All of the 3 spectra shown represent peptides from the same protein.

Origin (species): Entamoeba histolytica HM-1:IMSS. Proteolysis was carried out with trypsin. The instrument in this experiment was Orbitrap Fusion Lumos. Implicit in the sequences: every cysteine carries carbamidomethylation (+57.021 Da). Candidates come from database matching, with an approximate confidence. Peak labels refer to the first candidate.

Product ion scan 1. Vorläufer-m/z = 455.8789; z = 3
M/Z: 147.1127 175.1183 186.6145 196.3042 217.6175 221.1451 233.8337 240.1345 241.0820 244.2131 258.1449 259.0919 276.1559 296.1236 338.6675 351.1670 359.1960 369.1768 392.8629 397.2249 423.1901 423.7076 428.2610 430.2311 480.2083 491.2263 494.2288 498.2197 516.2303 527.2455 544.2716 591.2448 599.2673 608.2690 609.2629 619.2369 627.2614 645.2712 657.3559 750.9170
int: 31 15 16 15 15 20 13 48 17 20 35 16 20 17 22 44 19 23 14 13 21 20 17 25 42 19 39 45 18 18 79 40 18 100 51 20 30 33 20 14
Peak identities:
147.1127: y_1
276.1559: y_2
423.1901: y_3
494.2288: y_4
608.2690: y_5
258.1449: b_2
516.2303: b_4
645.2712: b_5
430.2311: y_4-CH4SO
544.2716: y_5-CH4SO
591.2448: y_5-NH3
296.1236: y_5-NH3 2+
657.3559: y_6-CH4SO
240.1345: b_2-H2O
369.1768: b_3-H2O
498.2197: b_4-H2O
627.2614: b_5-H2O
359.1960: a_3
241.0820: internal EE-H2O
259.0919: internal EE
Possible identities:
1. EKEEEINAM(+15.99)EK - 99%

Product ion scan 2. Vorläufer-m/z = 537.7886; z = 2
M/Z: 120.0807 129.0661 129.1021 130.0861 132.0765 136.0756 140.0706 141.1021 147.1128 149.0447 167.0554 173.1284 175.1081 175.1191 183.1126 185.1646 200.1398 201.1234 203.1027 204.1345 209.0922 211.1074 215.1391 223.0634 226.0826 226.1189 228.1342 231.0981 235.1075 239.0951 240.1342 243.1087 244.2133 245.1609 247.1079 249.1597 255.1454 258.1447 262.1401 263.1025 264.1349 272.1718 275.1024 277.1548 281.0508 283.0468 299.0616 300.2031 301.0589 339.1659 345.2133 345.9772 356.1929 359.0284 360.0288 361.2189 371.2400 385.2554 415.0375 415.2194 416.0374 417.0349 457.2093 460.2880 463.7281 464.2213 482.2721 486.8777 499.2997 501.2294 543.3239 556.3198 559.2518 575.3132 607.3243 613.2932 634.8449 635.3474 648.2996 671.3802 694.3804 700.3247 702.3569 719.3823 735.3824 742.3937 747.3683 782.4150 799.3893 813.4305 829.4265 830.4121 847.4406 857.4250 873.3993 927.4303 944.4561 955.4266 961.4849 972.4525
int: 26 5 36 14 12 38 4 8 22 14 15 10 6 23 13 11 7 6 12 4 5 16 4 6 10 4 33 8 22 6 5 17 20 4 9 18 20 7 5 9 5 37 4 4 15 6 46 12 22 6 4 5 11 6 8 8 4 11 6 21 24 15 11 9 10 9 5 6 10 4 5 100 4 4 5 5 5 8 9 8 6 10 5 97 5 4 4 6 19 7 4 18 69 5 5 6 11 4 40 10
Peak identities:
175.1191: y_1
272.1718: y_2
385.2554: y_3
499.2997: y_4
556.3198: y_5
719.3823: y_6
847.4406: y_7
961.4849: y_8
228.1342: b_2
356.1929: b_3
255.1454: y_2-NH3
482.2721: y_4-NH3
702.3569: y_6-NH3
830.4121: y_7-NH3
944.4561: y_8-NH3
211.1074: b_2-NH3
339.1659: b_3-NH3
559.2518: b_5-NH3
200.1398: a_2
243.1087: internal NQ
136.0756: immonium Y
Possible identities:
1. INQYGNLPR - 99%

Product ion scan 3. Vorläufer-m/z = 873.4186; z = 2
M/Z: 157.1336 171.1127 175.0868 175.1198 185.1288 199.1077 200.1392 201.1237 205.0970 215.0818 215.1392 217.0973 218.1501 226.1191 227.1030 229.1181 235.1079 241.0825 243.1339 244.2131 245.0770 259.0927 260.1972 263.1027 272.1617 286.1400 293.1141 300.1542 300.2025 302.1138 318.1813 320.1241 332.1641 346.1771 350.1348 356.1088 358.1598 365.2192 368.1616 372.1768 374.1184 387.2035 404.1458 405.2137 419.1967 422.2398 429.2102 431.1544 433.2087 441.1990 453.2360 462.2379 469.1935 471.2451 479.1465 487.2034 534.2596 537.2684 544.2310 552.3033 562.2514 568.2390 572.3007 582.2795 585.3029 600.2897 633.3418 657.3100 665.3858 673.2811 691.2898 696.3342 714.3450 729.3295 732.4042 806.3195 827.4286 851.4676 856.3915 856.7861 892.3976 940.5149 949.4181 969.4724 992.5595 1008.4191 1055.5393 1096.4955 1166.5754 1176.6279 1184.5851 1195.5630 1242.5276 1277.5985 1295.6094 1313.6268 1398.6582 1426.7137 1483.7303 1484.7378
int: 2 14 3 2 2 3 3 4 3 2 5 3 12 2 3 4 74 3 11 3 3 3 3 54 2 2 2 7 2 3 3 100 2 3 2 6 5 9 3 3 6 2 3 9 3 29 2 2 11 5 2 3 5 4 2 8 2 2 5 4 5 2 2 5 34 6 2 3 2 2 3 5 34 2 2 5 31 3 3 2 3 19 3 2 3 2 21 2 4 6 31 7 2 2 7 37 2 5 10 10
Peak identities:
218.1501: y_2
365.2192: y_3
422.2398: y_4
585.3029: y_5
714.3450: y_6
827.4286: y_7
940.5149: y_8
1055.5393: y_9
1184.5851: y_10
1313.6268: y_11
657.3100: y_11 2+
1426.7137: y_12
1483.7303: y_13
263.1027: b_2
320.1241: b_3
433.2087: b_4
562.2514: b_5
691.2898: b_6
806.3195: b_7
200.1392: y_2-H2O
201.1237: y_2-NH3
405.2137: y_4-NH3
696.3342: y_6-H2O
1166.5754: y_10-H2O
1295.6094: y_11-H2O
302.1138: b_3-H2O
673.2811: b_6-H2O
235.1079: a_2
534.2596: a_5
171.1127: internal GL
205.0970: internal FG
215.1392: internal LE-CO
229.1181: internal DI
241.0825: internal EE-H2O
243.1339: internal LE
245.0770: internal ED
259.0927: internal EE
293.1141: internal EY
300.1542: internal GLE
318.1813: internal FGL
350.1348: internal EYG
356.1088: internal EED-H2O
358.1598: internal EDI
368.1616: internal YGF
372.1768: internal LEE
374.1184: internal EED
471.2451: internal EDII
487.2034: internal LEED
1484.7378: y_13 isotope
Possible identities:
1. DFGLEEDIIEYGFAK - 99%

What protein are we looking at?
Uncharacterized protein (EHI_095200, C4M4T2).

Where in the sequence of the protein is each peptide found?
EKEEEINAMEK (316-326), DFGLEEDIIEYGFAK (395-409), INQYGNLPR (440-448).

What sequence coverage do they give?
5% of the protein: 35 of 645 residues.